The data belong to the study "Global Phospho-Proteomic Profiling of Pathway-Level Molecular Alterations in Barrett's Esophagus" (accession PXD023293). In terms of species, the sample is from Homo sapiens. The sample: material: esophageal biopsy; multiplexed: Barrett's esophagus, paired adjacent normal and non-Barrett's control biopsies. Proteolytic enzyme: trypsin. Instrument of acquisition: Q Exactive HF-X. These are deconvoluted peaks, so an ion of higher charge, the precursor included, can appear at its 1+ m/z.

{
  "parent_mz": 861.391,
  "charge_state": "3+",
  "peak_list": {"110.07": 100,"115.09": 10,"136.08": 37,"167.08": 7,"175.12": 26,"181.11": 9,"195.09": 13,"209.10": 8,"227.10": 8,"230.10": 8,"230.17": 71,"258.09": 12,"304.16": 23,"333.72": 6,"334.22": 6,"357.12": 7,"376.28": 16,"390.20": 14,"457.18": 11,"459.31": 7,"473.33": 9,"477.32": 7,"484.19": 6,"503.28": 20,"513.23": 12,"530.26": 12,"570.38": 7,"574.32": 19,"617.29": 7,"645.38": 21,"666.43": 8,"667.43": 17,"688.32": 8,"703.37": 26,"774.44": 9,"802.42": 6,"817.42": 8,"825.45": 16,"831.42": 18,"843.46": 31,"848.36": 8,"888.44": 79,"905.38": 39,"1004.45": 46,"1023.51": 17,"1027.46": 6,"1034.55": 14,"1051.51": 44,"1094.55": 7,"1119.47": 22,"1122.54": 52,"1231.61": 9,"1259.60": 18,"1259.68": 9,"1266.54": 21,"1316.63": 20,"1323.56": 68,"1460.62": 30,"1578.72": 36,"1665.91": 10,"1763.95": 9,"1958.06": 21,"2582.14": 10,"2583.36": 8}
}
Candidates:
* [+229.1629]-C[+57.0215]LAEQGYAHGFDVGC[+57.0215]ASPEER (confidence 0.99)
Calculated mass: 2581.1529 Da; Precursor neutral mass: 2581.151 Da; Order not shown by the fragments: P18-E19
What each peak is: {"y1+": 175.12, "y2+": 304.16, "y4+": 530.26, "y5+": 617.29, "y6+": 688.32, "y7+": 848.36, "y8+": 905.38, "y9+": 1004.45, "y10+": 1119.47, "y11+": 1266.54, "y12+": 1323.56, "y13+": 1460.62, "b1+": 390.20, "b2+": 503.28, "b3+": 574.32, "b4+": 703.37, "b5+": 831.42, "b6+": 888.44, "b7+": 1051.51, "b8+": 1122.54, "b9+": 1259.60, "b10+": 1316.63, "b12+": 1578.72, "y4-NH3+": 513.23, "a7+": 1023.51, "a8+": 1094.55, "a9+": 1231.61, "internal AH-CO": 181.11, "internal HG": 195.09, "internal AH": 209.10, "internal PE": 227.10, "internal HGFD": 457.18, "H immonium": 110.07, "Y immonium": 136.08, "cleaved tag": 230.17}